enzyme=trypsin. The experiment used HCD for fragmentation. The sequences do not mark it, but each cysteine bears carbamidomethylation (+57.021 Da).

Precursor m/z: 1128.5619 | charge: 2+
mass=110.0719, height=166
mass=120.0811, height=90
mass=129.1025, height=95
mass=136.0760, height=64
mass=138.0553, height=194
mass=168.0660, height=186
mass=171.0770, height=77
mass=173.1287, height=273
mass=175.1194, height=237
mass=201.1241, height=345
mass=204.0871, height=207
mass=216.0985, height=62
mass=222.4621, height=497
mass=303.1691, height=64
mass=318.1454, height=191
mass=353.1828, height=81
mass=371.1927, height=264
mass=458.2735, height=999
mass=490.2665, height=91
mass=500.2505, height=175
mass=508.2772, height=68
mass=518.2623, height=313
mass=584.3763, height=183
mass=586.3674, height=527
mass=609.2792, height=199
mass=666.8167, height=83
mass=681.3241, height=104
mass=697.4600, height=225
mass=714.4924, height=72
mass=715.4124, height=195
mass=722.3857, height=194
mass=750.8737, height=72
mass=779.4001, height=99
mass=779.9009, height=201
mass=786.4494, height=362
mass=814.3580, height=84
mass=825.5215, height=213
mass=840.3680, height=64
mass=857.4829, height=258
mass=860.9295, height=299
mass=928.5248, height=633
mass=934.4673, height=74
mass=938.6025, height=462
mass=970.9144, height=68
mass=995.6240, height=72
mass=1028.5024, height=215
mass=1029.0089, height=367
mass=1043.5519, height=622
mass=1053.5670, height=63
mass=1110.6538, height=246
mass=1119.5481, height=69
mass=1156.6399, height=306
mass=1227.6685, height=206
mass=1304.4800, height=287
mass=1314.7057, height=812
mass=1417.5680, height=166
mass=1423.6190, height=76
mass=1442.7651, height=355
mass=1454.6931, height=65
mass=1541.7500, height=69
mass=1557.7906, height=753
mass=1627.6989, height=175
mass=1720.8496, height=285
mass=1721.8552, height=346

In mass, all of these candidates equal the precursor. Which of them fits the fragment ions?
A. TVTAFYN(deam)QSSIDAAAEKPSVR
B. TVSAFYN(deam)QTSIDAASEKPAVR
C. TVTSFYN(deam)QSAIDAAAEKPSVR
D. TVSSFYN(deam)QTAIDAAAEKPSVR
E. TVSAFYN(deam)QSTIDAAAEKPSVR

C; TVTSFYN(deam)QSAIDAAAEKPSVR. Matches (b and y ions) = 11 for A, 8 for B, 20 for C, 12 for D and 11 for E.

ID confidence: high, 99%
Marked peaks: 175.1194 (y1); 458.2735 (y4); 586.3674 (y5); 715.4124 (y6); 786.4494 (y7); 857.4829 (y8); 928.5248 (y9); 1043.5519 (y10); 1156.6399 (y11); 1227.6685 (y12); 1314.7057 (y13); 1442.7651 (y14); 1557.7906 (y15); 779.4001 (y15^2); 1720.8496 (y16); 860.9295 (y16^2); 934.4673 (y17^2); 1028.5024 (y19^2); 201.1241 (b2); 814.3580 (b7); 371.1927 (b4-H2O); 518.2623 (b5-H2O); 681.3241 (b6-H2O); 173.1287 (a2); 216.0985 (int QS); 120.0811 (imm F); 136.0760 (imm Y); 1029.0089 (y19^2+i); 1721.8552 (y16+i)